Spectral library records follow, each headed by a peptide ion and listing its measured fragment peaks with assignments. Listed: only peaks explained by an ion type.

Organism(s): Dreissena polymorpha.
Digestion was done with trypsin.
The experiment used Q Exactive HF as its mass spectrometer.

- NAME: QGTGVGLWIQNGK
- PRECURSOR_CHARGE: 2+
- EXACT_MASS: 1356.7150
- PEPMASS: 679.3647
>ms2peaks
101.071  17% [a1]
129.102  100% [y1-H2O]
130.086  8% [y1-NH3]
147.113  18% [y1]
158.092  5% [a2]
159.092  19% [W immonium]
168.076  8% [b2-H2O]
169.061  5% [b2-NH3]
186.087  12% [b2]
186.124  9% [y2-H2O]
204.134  23% [y2]
214.119  7% [GVG internal]
269.125  3% [b3-H2O]
270.108  12% [b3-NH3]
301.152  11% [y3-NH3]
315.166  4% [GTGV internal]
318.178  26% [y3]
326.146  9% [b4-H2O]
327.130  26% [b4-NH3]
357.191  16% [GLW internal]
425.215  3% [b5-H2O]
426.197  14% [b5-NH3]
428.227  19% [y4-H2O]
429.209  29% [y4-NH3]
446.235  25% [y4]
482.237  4% [b6-H2O]
483.220  13% [b6-NH3]
559.319  22% [y5]
595.321  8% [b7-H2O]
596.302  4% [b7-NH3]
670.361  13% [parent-H2O²⁺]
728.371  5% [y6-NH3]
745.402  27% [y6]
781.396  10% [b8-H2O]
858.486  3% [y7]
894.488  3% [b9-H2O]
898.481  4% [y8-NH3]
915.503  39% [y8]
1022.550  3% [b10-H2O]
1071.588  4% [y10]
Match probability: 0.99

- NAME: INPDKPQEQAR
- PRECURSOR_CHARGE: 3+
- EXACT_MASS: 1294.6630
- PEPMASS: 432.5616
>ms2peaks
101.071  8% [Q immonium]
102.055  2% [E immonium]
112.087  5% [R-NH3 immonium]
129.113  3% [R immonium]
158.092  3% [y1-NH3]
175.119  15% [y1]
200.139  7% [a2]
211.108  9% [b2-NH3]
228.134  11% [b2]
246.156  3% [y2]
341.182  10% [PDK internal]
356.852  8% [y9³⁺]
364.688  10% [y6²⁺]
374.214  6% [y3]
428.735  11% [y7²⁺]
486.245  2% [y8²⁺]
503.257  6% [y4]
525.766  3% [b9²⁺]
534.776  13% [y9²⁺]
614.285  3% [y5-NH3]
631.314  8% [y5]
711.341  5% [y6-NH3]
728.368  100% [y6]
856.466  9% [y7]
971.491  7% [y8]
Match probability: 0.99

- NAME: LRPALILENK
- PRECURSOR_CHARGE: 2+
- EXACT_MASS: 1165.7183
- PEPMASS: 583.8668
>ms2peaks
84.045  10% [E-H2O immonium]
84.081  71% [K-NH3 immonium]
86.097  100% [L/I immonium]
87.056  6% [N immonium]
102.055  12% [E immonium]
112.087  7% [R-NH3 immonium]
129.102  91% [y1-H2O]
130.086  22% [y1-NH3]
147.113  34% [y1]
244.127  16% [y2-NH3]
253.165  33% [b2-NH3]
261.155  34% [y2]
270.193  17% [b2]
282.180  6% [PAL internal]
372.189  7% [y3-H2O]
390.196  3% [y3]
395.266  3% [PALI internal]
503.280  7% [y4]
551.364  19% [b5]
636.459  12% [a6]
664.450  39% [b6]
749.542  12% [a7]
777.533  21% [b7]
897.531  7% [y8]
992.627  5% [a9]
1020.617  11% [b9]
Match probability: 0.99

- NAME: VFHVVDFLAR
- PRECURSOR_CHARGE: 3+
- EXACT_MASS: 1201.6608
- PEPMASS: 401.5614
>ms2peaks
86.097  40% [L/I immonium]
110.072  48% [H immonium]
112.087  3% [R-NH3 immonium]
120.081  100% [F immonium]
157.134  3% [LA-CO internal]
158.093  13% [y1-NH3]
175.119  49% [y1]
185.128  2% [LA internal]
209.139  15% [HV-CO internal]
235.108  11% [DF-CO internal]
237.134  15% [HV internal]
246.156  75% [y2]
257.140  9% [FH-CO internal]
263.101  3% [DF internal]
285.134  42% [FH internal]
342.214  3% [y3-NH3]
359.240  46% [y3]
366.193  4% [b3-H2O]
384.203  80% [b3]
451.230  9% [HVVD internal]
455.277  3% [a4]
483.273  19% [b4]
506.309  39% [y4]
621.337  22% [y5]
697.366  5% [b6]
720.399  15% [y6]
819.468  20% [y7]
Match probability: 0.98